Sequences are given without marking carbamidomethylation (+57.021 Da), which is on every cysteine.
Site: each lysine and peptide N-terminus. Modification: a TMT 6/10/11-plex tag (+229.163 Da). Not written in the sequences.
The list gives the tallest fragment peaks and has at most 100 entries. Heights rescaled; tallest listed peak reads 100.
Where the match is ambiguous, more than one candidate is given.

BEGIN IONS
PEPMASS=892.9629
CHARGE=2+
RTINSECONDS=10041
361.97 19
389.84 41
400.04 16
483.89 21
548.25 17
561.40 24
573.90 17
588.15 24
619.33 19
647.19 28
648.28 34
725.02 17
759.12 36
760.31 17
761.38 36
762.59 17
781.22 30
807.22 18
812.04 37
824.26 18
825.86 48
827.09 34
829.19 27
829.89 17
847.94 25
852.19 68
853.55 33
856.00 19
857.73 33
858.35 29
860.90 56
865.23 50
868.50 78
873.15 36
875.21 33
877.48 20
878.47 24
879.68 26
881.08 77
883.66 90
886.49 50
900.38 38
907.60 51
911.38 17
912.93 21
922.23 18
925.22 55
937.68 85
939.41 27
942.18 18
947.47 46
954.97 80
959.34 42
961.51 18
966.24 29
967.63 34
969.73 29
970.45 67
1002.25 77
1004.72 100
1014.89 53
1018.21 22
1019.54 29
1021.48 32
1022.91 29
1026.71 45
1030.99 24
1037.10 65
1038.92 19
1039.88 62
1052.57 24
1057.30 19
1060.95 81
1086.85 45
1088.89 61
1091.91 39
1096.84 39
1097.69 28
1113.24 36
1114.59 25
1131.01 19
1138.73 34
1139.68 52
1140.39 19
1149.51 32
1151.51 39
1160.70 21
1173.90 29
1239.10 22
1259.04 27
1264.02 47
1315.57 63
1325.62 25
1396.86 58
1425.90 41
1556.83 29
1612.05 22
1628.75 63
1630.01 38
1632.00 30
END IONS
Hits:
1) CASVIFPAWYWR - 85%
Modifications: only the fixed ones | Molecular formula: C84[13C]4H122N19[15N]O18S | Calculated mass: 1783.9071 Da | Mass error: +2.3 ppm | Intensity explained: 11% | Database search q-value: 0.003 | Taxon: Homo sapiens | Observed mass: 1783.911 Da
Peak identities: 781.22 [y5]; 878.47 [y6]; 1138.73 [y8]; 548.25 [b3]; 647.19 [b4]; 907.60 [b6]; 1004.72 [b7]; 619.33 [a4 or y9²⁺]; 883.66 [precursor-H2O²⁺]

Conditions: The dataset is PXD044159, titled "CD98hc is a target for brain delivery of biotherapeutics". Derived from Homo sapiens. Protease used: trypsin. MS instrument: Orbitrap Fusion | fragmentation: CID. Fragment tolerance: 0.5 m/z.